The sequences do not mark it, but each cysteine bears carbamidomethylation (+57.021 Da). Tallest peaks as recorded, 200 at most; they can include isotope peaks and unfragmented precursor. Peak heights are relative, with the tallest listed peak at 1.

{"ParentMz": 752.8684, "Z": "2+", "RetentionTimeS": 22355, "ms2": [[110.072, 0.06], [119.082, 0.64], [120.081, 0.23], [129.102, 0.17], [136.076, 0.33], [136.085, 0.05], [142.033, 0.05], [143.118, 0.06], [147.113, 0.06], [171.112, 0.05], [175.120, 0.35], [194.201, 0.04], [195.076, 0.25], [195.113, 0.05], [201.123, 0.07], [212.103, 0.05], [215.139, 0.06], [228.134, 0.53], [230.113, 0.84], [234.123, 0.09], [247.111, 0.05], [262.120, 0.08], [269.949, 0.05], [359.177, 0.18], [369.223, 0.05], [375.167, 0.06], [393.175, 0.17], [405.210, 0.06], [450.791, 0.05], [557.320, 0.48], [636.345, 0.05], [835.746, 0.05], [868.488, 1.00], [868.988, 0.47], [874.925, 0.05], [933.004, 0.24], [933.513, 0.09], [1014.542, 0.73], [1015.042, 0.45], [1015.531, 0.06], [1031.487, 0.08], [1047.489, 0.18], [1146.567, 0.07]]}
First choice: INMVEVM(ox)DPWVR (0.90)
Modified residues: oxidation on M7; Molecular formula: C66H105N17O19S2; Precursor mass error: +0.6 ppm; Share of listed intensity explained: 20%; Backbone bonds with an ion: 5 of 11; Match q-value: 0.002; Measured neutral mass: 1503.722 Da
Peak assignments: [(175.12, "y1"), (557.32, "y4"), (1047.49, "y8"), (1146.57, "y9"), (228.13, "b2"), (359.18, "b3")]

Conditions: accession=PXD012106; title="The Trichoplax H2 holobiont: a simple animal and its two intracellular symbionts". Derived from Trichoplax sp. H2. The sample: material: whole animals. Proteins were proteolysed with trypsin. MS2 spectra: HCD, acquired on Q Exactive.